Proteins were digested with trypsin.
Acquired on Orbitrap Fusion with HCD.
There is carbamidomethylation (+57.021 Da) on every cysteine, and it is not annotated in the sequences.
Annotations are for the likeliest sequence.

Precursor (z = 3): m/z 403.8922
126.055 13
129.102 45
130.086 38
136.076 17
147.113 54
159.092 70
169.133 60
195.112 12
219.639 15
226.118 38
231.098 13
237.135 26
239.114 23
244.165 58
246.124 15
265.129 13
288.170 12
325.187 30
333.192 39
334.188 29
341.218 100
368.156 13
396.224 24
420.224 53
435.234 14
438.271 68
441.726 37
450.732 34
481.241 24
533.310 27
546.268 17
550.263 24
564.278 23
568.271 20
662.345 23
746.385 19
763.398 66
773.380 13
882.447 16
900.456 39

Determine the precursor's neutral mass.
Applying (m/z − 1.00728) × 3 yields 1208.655 Da.

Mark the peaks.
y1 +K at 147.113; y2 +W at 333.192; y3 +S at 420.224; y4 +I at 533.310; y5 +E at 662.345; y6 +T at 763.398; y7 +H at 900.456; y7^2 at 450.732; y1-H2O at 129.102; y1-NH3 at 130.086; y7-H2O at 882.447; y7-H2O^2 at 441.726; int. TE at 231.098; int. VH at 237.135; int. HT at 239.114; int. PVH at 334.188; int. HTE at 368.156; int. PVHT at 435.234; int. HTEI at 481.241; int. PVHTE at 564.278; imm(W) at 159.092

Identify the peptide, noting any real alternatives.
LPVHTEISWK
Confidence: 99%
Next best: nothing close

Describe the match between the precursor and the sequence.
Calculated m/z: 403.8924; error: -0.5 ppm.

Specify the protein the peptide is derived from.
Gem-associated protein 5 (GEMIN5, Q8TEQ6), residues 536 to 545.

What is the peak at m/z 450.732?
The identity of the m/z 450.732 peak is y7^2: the last 7 residues (HTEISWK), charge 2+.

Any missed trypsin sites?
Missed sites: 0.